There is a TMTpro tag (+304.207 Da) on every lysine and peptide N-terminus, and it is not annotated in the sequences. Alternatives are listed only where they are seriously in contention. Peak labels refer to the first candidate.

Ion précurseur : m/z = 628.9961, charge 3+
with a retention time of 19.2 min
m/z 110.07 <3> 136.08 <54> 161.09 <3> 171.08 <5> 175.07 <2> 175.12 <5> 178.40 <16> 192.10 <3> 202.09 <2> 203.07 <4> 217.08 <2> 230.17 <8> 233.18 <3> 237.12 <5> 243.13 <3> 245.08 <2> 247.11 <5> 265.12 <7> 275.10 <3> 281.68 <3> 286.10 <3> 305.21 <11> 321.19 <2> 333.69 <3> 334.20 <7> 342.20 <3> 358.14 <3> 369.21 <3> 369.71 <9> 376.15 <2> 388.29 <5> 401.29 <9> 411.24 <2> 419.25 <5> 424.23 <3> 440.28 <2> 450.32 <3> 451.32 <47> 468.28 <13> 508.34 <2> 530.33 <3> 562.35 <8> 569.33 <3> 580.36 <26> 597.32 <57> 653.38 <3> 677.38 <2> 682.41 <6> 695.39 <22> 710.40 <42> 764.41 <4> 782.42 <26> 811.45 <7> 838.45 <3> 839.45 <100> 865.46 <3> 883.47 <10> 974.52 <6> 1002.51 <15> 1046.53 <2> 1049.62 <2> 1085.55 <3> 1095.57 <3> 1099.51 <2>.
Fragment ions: 136.08 -> immonium Y, 175.07 -> int(SD-CO), 203.07 -> int(SD), 217.08 -> int(DE-CO), 237.12 -> int(YT-CO), 243.13 -> int(EI), 245.08 -> int(DE), 247.11 -> int(YT-H2O), 265.12 -> int(YT), 281.68 -> y2-H2O++, 305.21 -> whole tag, 440.28 -> a1+, 451.32 -> y1+, 468.28 -> b1+, 562.35 -> y2-H2O+, 569.33 -> a2+, 580.36 -> y2+, 597.32 -> b2+, 677.38 -> y3-H2O+, 682.41 -> a3+, 695.39 -> y3+, 710.40 -> b3+, 764.41 -> y4-H2O+, 782.42 -> y4+, 811.45 -> a4+, 839.45 -> b4+, 865.46 -> y5-H2O+, 883.47 -> y5+, 974.52 -> a5+, 1002.51 -> b5+, 1046.53 -> y6+, 1085.55 -> b6-H2O+
Peptide call: YEIEYTSDEK
Confidence: confident
Error: +0.8 ppm | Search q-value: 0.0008 | Source protein: Endopolyphosphatase (PPN1, Q04119) | Species: Saccharomyces cerevisiae | Precursor neutral mass: 1883.966 Da | Order not shown by the fragments: none

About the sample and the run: The analysed material came from Saccharomyces cerevisiae. Experimental condition: strain: W303; material: cells; genotype: wild type; medium: YEPD (yeast extract, peptone, glucose); method: TMT isobaric labelling. The peptides come from proteins digested with trypsin. The experiment used HCD for fragmentation.